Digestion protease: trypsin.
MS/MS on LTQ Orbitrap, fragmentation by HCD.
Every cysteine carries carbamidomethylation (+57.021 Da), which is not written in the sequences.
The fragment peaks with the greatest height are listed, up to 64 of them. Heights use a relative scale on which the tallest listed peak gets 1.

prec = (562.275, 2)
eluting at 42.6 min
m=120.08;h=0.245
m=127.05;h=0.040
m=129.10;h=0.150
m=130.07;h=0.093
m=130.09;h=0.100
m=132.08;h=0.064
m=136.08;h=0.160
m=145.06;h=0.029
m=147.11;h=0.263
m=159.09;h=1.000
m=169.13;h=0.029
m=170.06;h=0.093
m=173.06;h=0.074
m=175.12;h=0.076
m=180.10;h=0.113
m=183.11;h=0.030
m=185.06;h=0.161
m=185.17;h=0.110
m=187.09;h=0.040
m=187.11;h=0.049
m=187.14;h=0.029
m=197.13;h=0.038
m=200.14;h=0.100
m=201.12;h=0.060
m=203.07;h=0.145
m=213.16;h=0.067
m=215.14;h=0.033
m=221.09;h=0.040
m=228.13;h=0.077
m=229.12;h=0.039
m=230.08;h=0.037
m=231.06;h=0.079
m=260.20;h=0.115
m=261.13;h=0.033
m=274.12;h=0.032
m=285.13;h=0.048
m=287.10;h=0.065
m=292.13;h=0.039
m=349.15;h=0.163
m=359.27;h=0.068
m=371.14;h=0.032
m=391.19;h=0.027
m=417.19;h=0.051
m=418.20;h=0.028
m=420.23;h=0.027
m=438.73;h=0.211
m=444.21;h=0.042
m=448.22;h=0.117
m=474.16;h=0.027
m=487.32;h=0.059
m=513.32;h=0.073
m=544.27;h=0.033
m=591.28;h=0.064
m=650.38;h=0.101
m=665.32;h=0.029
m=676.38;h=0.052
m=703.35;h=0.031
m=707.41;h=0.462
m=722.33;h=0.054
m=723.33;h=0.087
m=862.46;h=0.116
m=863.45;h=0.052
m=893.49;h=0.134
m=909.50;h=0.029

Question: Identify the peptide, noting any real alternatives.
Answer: DDWGYQVIK 0.99

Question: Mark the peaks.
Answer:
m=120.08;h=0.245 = unknown
m=127.05;h=0.040 = unknown
m=129.10;h=0.150 = y1-H2O
m=130.07;h=0.093 = unknown
m=130.09;h=0.100 = y1-NH3
m=132.08;h=0.064 = unknown
m=136.08;h=0.160 = immonium Y
m=145.06;h=0.029 = unknown
m=147.11;h=0.263 = y1
m=159.09;h=1.000 = immonium W
m=169.13;h=0.029 = unknown
m=170.06;h=0.093 = unknown
m=173.06;h=0.074 = unknown
m=175.12;h=0.076 = unknown
m=180.10;h=0.113 = unknown
m=183.11;h=0.030 = unknown
m=185.06;h=0.161 = unknown
m=185.17;h=0.110 = int(VI-CO)
m=187.09;h=0.040 = unknown
m=187.11;h=0.049 = unknown
m=187.14;h=0.029 = unknown
m=197.13;h=0.038 = unknown
m=200.14;h=0.100 = int(QV-CO)
m=201.12;h=0.060 = unknown
m=203.07;h=0.145 = a2
m=213.16;h=0.067 = int(VI)
m=215.14;h=0.033 = unknown
m=221.09;h=0.040 = int(GY)
m=228.13;h=0.077 = int(QV)
m=229.12;h=0.039 = unknown
m=230.08;h=0.037 = unknown
m=231.06;h=0.079 = b2
m=260.20;h=0.115 = y2
m=261.13;h=0.033 = unknown
m=274.12;h=0.032 = unknown
m=285.13;h=0.048 = unknown
m=287.10;h=0.065 = unknown
m=292.13;h=0.039 = int(YQ)
m=349.15;h=0.163 = int(GYQ)
m=359.27;h=0.068 = y3
m=371.14;h=0.032 = unknown
m=391.19;h=0.027 = unknown
m=417.19;h=0.051 = unknown
m=418.20;h=0.028 = unknown
m=420.23;h=0.027 = unknown
m=438.73;h=0.211 = y7-NH3^2+
m=444.21;h=0.042 = unknown
m=448.22;h=0.117 = int(GYQV)
m=474.16;h=0.027 = b4
m=487.32;h=0.059 = y4
m=513.32;h=0.073 = unknown
m=544.27;h=0.033 = unknown
m=591.28;h=0.064 = unknown
m=650.38;h=0.101 = y5
m=665.32;h=0.029 = unknown
m=676.38;h=0.052 = unknown
m=703.35;h=0.031 = unknown
m=707.41;h=0.462 = y6
m=722.33;h=0.054 = unknown
m=723.33;h=0.087 = unknown
m=862.46;h=0.116 = unknown
m=863.45;h=0.052 = unknown
m=893.49;h=0.134 = y7
m=909.50;h=0.029 = unknown

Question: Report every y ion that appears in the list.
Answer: y1, y2, y3, y4, y5, y6 and y7.

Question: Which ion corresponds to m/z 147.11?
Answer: The peak at m/z 147.11 is y1: the last residue (K), charge 1+.